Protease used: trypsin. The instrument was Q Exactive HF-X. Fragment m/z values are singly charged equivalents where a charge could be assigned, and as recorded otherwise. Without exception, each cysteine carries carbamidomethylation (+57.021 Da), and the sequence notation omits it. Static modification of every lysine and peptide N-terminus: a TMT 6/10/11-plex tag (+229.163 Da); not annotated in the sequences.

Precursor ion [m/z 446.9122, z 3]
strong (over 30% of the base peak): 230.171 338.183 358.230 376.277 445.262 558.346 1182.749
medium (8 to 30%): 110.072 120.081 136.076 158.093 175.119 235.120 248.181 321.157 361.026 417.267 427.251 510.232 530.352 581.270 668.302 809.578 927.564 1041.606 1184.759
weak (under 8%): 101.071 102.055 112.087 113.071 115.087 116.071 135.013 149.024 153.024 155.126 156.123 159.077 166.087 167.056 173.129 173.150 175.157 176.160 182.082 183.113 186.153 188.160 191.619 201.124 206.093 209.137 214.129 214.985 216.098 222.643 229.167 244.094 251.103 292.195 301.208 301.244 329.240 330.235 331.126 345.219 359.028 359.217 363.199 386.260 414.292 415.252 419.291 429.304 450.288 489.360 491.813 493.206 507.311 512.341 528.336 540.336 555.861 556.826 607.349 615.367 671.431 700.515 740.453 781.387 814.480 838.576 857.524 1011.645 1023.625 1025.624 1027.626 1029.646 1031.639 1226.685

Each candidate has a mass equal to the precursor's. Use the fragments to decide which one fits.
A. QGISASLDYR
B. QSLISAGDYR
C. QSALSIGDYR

Chosen: B (QSLISAGDYR).

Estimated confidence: 99%
Peak assignments:
ion	m/z
immonium Q	101.07
immonium R-17	112.09
immonium Y	136.08
y1-17	158.09
internal SA	159.08
internal SL-28	173.13
y1	175.12
internal SL-18	183.11
internal SL	201.12
internal SAG	216.10
cleaved tag	230.17
internal AGD	244.09
y2-17	321.16
a1	330.24
internal SAGD	331.13
y2	338.18
b1	358.23
a2	417.27
b2-18	427.25
b2	445.26
y4-17	493.21
y4	510.23
a3	530.35
b3-18	540.34
b3	558.35
y5	581.27
y6	668.30
b4	671.43
b5-18	740.45
y7	781.39